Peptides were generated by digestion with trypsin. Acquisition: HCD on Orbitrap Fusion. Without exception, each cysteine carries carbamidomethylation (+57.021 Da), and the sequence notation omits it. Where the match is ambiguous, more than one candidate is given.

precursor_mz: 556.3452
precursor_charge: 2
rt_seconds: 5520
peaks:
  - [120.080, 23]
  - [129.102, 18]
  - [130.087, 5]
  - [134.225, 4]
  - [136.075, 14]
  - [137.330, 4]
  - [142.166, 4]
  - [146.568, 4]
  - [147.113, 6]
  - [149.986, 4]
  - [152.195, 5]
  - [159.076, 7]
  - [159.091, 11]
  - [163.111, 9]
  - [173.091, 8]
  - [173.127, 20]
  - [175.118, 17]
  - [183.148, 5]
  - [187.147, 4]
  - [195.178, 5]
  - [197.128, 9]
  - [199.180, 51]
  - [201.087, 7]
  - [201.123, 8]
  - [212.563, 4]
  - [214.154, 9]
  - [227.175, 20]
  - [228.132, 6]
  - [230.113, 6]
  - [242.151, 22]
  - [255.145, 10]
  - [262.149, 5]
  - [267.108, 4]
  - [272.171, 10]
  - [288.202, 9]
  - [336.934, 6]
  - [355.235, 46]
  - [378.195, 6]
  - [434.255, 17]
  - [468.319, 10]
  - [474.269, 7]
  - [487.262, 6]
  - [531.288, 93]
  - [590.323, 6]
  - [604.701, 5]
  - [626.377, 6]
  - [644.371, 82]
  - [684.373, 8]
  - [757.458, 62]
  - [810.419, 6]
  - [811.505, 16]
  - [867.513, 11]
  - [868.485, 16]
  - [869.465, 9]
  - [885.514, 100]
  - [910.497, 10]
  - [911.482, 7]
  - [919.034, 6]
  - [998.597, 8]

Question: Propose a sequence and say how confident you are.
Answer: IIQLLGTTPR - 99%

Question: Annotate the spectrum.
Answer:
int GT 159.076
y1 175.118
a2 199.180
int IQ-CO 214.154
b2 227.175
int IQ 242.151
y2-NH3 255.145
y2 272.171
b3 355.235
y8-H2O++ 434.255
b4 468.319
y4 474.269
y5 531.288
y6 644.371
y7 757.458
y8-H2O 867.513
y8-NH3 868.485
y8 885.514
y9 998.597

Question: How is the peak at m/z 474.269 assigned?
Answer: The peak at m/z 474.269 belongs to y4, i.e. the last 4 residues (TTPR), charge 1+.